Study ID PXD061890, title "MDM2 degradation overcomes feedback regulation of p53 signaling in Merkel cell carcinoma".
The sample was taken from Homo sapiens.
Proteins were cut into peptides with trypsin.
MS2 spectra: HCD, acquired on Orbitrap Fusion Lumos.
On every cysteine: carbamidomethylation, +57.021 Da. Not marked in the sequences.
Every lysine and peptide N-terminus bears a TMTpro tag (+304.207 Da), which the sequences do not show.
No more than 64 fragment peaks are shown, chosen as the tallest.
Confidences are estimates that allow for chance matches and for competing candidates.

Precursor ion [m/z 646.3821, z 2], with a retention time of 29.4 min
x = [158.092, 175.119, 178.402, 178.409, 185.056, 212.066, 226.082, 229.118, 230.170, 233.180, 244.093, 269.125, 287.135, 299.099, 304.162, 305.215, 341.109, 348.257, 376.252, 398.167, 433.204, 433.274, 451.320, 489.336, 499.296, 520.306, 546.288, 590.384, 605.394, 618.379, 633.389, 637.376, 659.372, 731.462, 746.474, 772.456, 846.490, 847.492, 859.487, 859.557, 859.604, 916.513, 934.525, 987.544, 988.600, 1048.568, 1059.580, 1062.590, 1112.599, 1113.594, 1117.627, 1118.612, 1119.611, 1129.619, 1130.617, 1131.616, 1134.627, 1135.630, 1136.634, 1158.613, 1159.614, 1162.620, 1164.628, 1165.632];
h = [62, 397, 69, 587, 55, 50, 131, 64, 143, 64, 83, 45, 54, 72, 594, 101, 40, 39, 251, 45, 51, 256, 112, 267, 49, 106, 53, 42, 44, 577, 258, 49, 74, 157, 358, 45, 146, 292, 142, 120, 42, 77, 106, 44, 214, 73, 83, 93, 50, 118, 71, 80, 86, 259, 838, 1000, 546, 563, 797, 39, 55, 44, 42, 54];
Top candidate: QSLLLEER
Confidence: 0.99
Modifications: only the fixed ones | Elemental formula: C50[13C]7H99N13[15N]2O18 | Monoisotopic mass: 1290.7468 Da | Intensity explained: 26% | Bond coverage: 7 of 7 | Protein's organism: Homo sapiens | Measured neutral mass: 1290.750 Da | Residues the ladder does not order: none
Labelled peaks:
ion	m/z
y1-NH3	158.092
y1	175.119
y2-NH3	287.135
y2	304.162
intact tag	305.215
y3	433.204
b1	433.274
b2	520.306
y4	546.288
a3	605.394
b3	633.389
p-H2O^2	637.376
y5	659.372
b4	746.474
y6	772.456
y7	859.487
b5	859.557
b6	988.600